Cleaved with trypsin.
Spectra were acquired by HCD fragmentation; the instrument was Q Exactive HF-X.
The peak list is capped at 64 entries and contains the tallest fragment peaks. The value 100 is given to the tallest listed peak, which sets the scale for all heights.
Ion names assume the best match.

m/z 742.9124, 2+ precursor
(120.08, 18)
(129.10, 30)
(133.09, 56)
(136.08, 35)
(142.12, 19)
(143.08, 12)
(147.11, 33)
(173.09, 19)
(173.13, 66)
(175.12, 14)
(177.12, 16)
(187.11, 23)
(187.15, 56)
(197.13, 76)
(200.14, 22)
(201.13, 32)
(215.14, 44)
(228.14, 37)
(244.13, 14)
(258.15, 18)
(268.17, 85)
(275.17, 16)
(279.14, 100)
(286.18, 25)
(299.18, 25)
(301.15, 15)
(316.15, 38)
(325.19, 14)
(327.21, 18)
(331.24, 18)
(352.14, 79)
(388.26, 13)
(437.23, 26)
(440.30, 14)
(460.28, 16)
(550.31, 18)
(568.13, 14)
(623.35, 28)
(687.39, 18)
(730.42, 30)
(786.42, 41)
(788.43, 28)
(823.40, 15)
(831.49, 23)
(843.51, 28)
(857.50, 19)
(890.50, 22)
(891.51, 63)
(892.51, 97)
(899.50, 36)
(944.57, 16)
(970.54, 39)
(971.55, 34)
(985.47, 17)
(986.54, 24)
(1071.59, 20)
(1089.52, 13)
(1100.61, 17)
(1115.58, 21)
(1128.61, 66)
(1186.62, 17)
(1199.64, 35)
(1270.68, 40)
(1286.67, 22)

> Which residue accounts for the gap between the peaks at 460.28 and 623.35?
With a residue mass of 163.06, tyrosine (Y) matches the gap of 163.07.

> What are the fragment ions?
147.11 -> y1 +K, 331.24 -> y3 +AL, 460.28 -> y4 +E, 623.35 -> y5 +Y, 899.50 -> y7 +LY, 970.54 -> y8 +A, 1071.59 -> y9 +T, 1128.61 -> y10 +G, 1199.64 -> y11 +A, 1270.68 -> y12 +A, 215.14 -> b2 +LT, 286.18 -> b3 +A, 129.10 -> y1-18, 197.13 -> b2-18, 268.17 -> b3-18, 187.15 -> a2, 244.13 -> int(TAA), 301.15 -> int(TAAG), 136.08 -> Y immonium

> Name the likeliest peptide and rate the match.
LTAAGTALYYEALK 99%
Probably mixed in: LNAAEEAVQEAAIR/2 at m/z 742.90, with 175.12 -> y1, 228.14 -> b2, 299.18 -> b3, 687.39 -> y6, 857.50 -> y8, 986.54 -> y9, 1115.58 -> y10, 1186.62 -> y11